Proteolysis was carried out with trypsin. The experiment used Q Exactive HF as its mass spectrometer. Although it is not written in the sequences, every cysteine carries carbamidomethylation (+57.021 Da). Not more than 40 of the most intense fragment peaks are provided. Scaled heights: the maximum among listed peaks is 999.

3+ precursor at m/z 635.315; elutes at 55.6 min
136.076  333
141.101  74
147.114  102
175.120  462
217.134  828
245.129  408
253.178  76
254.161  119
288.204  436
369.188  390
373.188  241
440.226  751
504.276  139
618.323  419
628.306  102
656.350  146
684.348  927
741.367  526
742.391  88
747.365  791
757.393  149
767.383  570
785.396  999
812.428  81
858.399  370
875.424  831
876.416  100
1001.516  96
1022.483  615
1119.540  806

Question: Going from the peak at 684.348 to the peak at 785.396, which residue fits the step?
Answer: The residue mass of threonine (T) is 101.048, which matches the gap of 101.048.

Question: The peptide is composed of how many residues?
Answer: Number of residues: 16.

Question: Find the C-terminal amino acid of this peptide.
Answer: The residue is arginine (R).

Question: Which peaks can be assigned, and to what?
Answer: 175.120 y1 +R; 288.204 y2 +L; 504.276 y4 +SE; 618.323 y5 +N; 747.365 y6 +E; 875.424 y7 +Q; 1022.483 y8 +F; 1119.540 y9 +P; 254.161 b2 +RP; 369.188 b3 +D; 440.226 b4 +A; 684.348 b6 +PF; 785.396 b7 +T; 858.399 y7-NH3; 767.383 b7-H2O; 656.350 a6; 217.134 internal PF-CO; 245.129 internal PF; 373.188 internal PFQ

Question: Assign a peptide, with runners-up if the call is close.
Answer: RPDAPFTPFQENSELR [0.99]

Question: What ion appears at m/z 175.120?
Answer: m/z: 175.120 | Ion: y1 | Description: the last residue (R), charge 1+

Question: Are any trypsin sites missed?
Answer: No, none.